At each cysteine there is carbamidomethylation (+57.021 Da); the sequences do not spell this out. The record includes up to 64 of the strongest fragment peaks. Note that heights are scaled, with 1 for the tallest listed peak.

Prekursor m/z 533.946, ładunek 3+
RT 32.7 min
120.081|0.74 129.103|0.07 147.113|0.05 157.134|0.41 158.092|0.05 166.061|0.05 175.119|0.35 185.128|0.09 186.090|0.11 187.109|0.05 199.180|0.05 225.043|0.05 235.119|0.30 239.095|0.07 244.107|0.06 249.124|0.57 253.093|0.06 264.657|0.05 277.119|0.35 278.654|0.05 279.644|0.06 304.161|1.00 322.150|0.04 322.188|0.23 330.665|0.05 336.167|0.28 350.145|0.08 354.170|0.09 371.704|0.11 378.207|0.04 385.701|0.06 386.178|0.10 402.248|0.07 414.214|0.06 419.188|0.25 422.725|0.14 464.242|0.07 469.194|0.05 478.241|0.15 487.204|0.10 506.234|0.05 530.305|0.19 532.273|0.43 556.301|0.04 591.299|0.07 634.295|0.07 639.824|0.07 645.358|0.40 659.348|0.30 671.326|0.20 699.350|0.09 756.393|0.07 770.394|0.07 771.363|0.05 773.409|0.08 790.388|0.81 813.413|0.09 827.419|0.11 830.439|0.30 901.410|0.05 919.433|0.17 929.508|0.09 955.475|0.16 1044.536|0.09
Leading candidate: AIHPHDVGQLLDER
ID confidence: confident
Modified residues: none | Molecular formula: C69H110N22O22 | Monoisotopic mass: 1598.8165 Da | Precursor neutral mass: 1598.816 Da
Ion assignments:
157.13  a2+
158.09  y1-NH3+
175.12  y1+
185.13  b2+
186.09  internal-GQ
235.12  internal-HP
253.09  internal-HD
278.65  b5++
304.16  y2+
322.19  b3+
336.17  b6++
350.15  internal-PHD
378.21  y6-H2O++
385.70  b7++
414.21  b8++
419.19  y3+
478.24  b9++
487.20  internal-HPHD
506.23  internal-PHDVG
532.27  y4+
556.30  b5+
591.30  y10++
634.30  internal-PHDVGQ
639.82  y11++
645.36  y5+
671.33  b6+
699.35  y12-H2O++
756.39  y6-NH3+
770.39  b7+
773.41  y6+
813.41  y7-NH3+
827.42  b8+
830.44  y7+
929.51  y8+
955.48  b9+
1044.54  y9+

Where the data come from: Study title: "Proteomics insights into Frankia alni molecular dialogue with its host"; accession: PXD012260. The sample was obtained from Frankia alni ACN14a. Recorded for this sample: strain: ACN14a. Cleaved with trypsin. Instrument | Q Exactive.